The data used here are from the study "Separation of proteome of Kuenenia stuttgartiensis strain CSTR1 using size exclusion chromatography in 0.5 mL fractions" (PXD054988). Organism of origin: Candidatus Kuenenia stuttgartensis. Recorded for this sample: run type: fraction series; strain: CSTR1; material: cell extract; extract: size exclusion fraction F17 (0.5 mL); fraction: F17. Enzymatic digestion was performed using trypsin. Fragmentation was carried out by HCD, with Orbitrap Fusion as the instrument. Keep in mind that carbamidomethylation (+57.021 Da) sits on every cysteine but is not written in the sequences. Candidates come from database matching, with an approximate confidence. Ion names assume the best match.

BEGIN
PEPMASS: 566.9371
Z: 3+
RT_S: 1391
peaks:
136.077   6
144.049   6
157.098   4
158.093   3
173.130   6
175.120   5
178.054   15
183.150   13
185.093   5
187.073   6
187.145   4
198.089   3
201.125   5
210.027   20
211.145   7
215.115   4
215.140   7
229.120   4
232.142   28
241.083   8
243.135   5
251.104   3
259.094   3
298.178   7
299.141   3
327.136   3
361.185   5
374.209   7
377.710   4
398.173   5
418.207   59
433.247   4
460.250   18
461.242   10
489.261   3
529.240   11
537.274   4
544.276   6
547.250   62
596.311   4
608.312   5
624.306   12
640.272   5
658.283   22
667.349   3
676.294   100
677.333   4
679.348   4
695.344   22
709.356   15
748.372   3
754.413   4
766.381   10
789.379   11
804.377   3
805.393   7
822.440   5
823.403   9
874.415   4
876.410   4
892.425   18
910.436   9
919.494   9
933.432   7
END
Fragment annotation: 175.120 y1 +R, 232.142 y2 +G, 361.185 y3 +E, 418.207 y4 +G, 547.250 y5 +E, 676.294 y6 +E, 789.379 y7 +I, 876.410 y8 +S, 933.432 y9 +G, 185.093 b2 +SP, 298.178 b3 +I, 461.242 b4 +Y, 624.306 b5 +Y, 695.344 b6 +A, 766.381 b7 +A, 823.403 b8 +G, 910.436 b9 +S, 158.093 y1-NH3, 215.115 y2-NH3, 529.240 y5-H2O, 658.283 y6-H2O, 677.333 b6-H2O, 748.372 b7-H2O, 805.393 b8-H2O, 892.425 b9-H2O, 157.098 a2, 433.247 a4, 596.311 a5, 667.349 a6, 173.130 int. SI-CO, 183.150 int. PI-CO, 187.073 int. EG, 201.125 int. SI, 211.145 int. PI, 215.140 int. IE-CO, 241.083 int. EE-H2O, 243.135 int. IE, 259.094 int. EE, 299.141 int. YY-CO, 327.136 int. YY, 374.209 int. PIY, 398.173 int. YYA, 537.274 int. PIYY, 608.312 int. PIYYA, 679.348 int. PIYYAA, 136.077 Y immonium
Suggested sequence: SPIYYAAGSIEEGEGR
Match confidence: 99%
PTMs: none; Precursor error: -0.1 ppm; Explained intensity: 81%; Cleavages seen: 14 of 15; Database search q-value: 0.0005; Protein's organism: Kuenenia stuttgartiensis